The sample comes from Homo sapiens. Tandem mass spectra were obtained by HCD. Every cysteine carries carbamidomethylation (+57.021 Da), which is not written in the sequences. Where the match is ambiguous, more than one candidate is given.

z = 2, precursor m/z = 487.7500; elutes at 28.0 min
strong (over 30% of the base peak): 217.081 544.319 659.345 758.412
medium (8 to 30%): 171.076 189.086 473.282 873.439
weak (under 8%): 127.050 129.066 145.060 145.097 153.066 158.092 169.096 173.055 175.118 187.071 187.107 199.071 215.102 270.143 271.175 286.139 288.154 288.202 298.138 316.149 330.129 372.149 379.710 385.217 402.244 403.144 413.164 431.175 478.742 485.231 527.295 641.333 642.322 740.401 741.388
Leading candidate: TDVDAANLR
P(correct): 99%
Molecular formula: C39H67N13O16
Backbone bonds with an ion: 8 of 8
Source protein: Caspase-3 (CASP3, P42574)
Residues: 67-75
Taxon: Homo sapiens
Neutral mass: 973.485 Da
Ion assignments:
y1-NH3 158.09
y1 175.12
int. DA 187.07
int. DV-CO 187.11
a2 189.09
b2-H2O 199.07
int. DV 215.10
b2 217.08
y2-NH3 271.18
int. VDA 286.14
a3 288.15
y2 288.20
b3-H2O 298.14
b3 316.15
int. DVD 330.13
int. DAAN 372.15
y7²⁺ 379.71
y3-NH3 385.22
y3 402.24
b4-H2O 413.16
b4 431.18
y4 473.28
precursor-H2O²⁺ 478.74
y5-NH3 527.30
y5 544.32
y6-H2O 641.33
y6-NH3 642.32
y6 659.35
y7-H2O 740.40
y7-NH3 741.39
y7 758.41
y8 873.44